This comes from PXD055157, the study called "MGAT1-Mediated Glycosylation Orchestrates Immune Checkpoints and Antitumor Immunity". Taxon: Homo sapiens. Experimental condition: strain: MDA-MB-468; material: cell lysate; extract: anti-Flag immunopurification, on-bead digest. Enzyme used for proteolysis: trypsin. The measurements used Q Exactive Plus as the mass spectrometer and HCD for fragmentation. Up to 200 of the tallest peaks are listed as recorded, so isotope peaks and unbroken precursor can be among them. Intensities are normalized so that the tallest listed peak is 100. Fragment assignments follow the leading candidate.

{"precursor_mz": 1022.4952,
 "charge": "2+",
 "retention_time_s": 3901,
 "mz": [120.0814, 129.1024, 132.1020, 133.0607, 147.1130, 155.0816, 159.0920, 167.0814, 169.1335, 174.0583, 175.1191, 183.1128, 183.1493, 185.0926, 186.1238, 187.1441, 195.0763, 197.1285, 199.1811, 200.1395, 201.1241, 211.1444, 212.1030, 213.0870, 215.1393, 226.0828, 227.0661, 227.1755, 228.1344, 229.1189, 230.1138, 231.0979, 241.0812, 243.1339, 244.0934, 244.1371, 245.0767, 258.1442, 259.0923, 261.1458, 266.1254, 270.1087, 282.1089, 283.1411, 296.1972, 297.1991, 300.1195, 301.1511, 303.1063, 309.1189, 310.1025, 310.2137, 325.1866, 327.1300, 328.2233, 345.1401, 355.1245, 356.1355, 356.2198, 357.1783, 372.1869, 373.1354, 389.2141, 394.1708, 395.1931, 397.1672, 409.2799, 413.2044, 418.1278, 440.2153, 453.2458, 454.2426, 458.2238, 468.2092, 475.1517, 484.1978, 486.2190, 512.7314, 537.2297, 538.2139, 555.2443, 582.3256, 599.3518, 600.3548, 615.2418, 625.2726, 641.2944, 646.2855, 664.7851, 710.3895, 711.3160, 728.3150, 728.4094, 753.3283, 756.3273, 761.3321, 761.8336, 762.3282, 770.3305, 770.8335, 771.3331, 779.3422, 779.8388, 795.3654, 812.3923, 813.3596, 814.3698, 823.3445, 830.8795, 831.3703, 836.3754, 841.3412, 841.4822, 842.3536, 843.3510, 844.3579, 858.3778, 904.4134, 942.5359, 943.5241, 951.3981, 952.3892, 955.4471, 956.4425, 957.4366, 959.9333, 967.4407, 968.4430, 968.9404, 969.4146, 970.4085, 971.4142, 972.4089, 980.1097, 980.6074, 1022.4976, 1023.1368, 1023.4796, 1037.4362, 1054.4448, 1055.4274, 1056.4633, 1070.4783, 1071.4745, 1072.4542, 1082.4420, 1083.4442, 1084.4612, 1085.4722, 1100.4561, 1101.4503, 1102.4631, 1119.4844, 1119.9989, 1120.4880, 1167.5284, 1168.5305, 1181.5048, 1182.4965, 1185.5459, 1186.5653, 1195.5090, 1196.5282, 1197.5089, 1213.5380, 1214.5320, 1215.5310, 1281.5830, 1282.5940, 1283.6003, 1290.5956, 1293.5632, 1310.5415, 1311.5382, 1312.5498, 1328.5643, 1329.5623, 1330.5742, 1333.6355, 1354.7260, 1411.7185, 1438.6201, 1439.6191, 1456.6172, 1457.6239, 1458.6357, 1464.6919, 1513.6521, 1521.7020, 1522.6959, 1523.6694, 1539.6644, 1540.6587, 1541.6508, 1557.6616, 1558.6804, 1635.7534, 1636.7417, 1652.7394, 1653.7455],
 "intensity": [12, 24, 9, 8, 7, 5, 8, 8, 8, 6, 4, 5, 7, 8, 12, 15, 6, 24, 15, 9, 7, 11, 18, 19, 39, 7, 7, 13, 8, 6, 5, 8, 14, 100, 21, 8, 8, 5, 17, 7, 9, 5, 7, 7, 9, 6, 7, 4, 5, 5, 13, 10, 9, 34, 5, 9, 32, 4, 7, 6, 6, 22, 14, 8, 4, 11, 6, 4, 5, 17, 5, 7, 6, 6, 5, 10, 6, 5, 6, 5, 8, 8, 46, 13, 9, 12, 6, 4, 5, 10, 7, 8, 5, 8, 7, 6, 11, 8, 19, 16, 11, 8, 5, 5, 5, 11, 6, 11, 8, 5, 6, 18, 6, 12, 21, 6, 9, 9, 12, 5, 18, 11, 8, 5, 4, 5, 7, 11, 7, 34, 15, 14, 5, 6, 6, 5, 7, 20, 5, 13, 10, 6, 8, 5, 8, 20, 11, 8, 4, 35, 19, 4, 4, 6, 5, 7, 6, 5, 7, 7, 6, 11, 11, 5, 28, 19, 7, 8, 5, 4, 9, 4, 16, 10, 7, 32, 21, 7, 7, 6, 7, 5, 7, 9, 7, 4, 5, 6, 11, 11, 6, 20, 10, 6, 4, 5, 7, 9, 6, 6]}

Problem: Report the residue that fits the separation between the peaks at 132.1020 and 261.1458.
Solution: That is a gap of 129.0438, so it matches glutamate (E) (residue mass 129.0426).

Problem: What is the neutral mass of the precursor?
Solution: The value is 2042.976 Da, the product of (m/z − 1.00728) and 2.

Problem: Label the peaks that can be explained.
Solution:
132.1020	y1
261.1458	y2
259.0923	b2
373.1354	b3
486.2190	b4
841.3412	b7
969.4146	b8
1100.4561	b9
1213.5380	b10
1328.5643	b11
664.7851	b11 2+
1456.6172	b12
1557.6616	b13
779.3422	b13 2+
243.1339	y2-H2O
356.2198	y3-H2O
241.0812	b2-H2O
355.1245	b3-H2O
468.2092	b4-H2O
555.2443	b5-H2O
823.3445	b7-H2O
951.3981	b8-H2O
952.3892	b8-NH3
1082.4420	b9-H2O
1195.5090	b10-H2O
1196.5282	b10-NH3
1310.5415	b11-H2O
1438.6201	b12-H2O
1439.6191	b12-NH3
1539.6644	b13-H2O
770.3305	b13-H2O 2+
1652.7394	b14-H2O
231.0979	a2
345.1401	a3
458.2238	a4
813.3596	a7
1072.4542	a9
1185.5459	a10
1022.4976	precursor 2+
310.2137	TLL-H2O internal
328.2233	TLL internal
357.1783	ENL internal
397.1672	MHQ internal
484.1978	SMHQ internal
244.1371	y2-H2O 13C
770.8335	b13-H2O 2+ 13C
771.3331	b13-H2O 2+ 13C2
779.8388	b13 2+ 13C
814.3698	a7 13C
1083.4442	b9-H2O 13C
1101.4503	b9 13C
1102.4631	b9 13C2
1214.5320	b10 13C
1215.5310	b10 13C2
1311.5382	b11-H2O 13C
1312.5498	b11-H2O 13C2
1329.5623	b11 13C
1330.5742	b11 13C2
1457.6239	b12 13C
1458.6357	b12 13C2
1540.6587	b13-H2O 13C
1541.6508	b13-H2O 13C2
1653.7455	b14-H2O 13C

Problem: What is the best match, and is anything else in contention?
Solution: EENLSMHQMLDQTLLEL, probability 0.99

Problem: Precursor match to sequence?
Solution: Since the calculated m/z is 1022.4899, the error works out to +5.2 ppm.

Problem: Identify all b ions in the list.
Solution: b2, b3, b4, b7, b8, b9, b10, b11, b12 and b13.

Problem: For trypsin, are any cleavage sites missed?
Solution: None were missed.